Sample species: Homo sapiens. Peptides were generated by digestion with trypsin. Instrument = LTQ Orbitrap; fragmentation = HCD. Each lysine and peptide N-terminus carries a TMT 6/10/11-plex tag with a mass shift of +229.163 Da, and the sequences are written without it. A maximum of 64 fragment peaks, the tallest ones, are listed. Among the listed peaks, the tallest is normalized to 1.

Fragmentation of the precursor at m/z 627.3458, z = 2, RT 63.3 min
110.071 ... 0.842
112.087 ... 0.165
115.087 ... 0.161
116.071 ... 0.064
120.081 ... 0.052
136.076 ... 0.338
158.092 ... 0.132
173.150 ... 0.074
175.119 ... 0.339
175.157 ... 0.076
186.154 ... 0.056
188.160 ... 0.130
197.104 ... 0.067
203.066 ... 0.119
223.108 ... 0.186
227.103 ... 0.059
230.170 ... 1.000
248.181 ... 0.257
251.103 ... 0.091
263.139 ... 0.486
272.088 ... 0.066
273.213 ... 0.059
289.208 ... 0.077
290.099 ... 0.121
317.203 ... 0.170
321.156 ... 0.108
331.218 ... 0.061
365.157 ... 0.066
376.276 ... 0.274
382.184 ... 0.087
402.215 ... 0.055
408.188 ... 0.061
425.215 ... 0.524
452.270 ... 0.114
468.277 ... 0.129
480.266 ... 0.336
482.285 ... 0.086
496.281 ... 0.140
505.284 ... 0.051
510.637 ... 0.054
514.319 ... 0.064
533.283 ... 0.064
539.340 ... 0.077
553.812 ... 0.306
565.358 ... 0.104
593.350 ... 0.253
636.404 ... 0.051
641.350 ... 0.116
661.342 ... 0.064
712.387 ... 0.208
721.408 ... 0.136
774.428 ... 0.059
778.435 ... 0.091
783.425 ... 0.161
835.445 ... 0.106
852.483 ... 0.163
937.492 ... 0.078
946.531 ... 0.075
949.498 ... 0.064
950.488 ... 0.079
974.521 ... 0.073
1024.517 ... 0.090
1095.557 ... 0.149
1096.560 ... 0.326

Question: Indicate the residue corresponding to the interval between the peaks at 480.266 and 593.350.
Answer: Observed difference: 113.084. Matching residue: leucine or isoleucine (L/I). Residue mass: 113.084.

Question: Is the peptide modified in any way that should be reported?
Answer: Modifications to report: none.

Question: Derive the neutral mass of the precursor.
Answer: 1252.677 Da, the result of (m/z minus 1.00728) times 2.

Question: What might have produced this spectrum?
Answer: SYIQGGRPF
Estimated confidence: very strong, 99%

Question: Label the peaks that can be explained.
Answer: 112.087 [imm. R-NH3], 120.081 [imm. F], 136.076 [imm. Y], 230.170 [cleaved tag], 263.139 [y2], 289.208 [a1], 317.203 [b1], 402.215 [y3-NH3], 452.270 [a2], 480.266 [b2], 496.281 [b7++], 533.283 [y5], 565.358 [a3], 593.350 [b3], 661.342 [y6], 721.408 [b4], 774.428 [y7], 778.435 [b5], 835.445 [b6], 937.492 [y8], 974.521 [b7-NH3]

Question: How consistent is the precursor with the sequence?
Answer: theoretical_mz=627.3456; error=+0.3 ppm.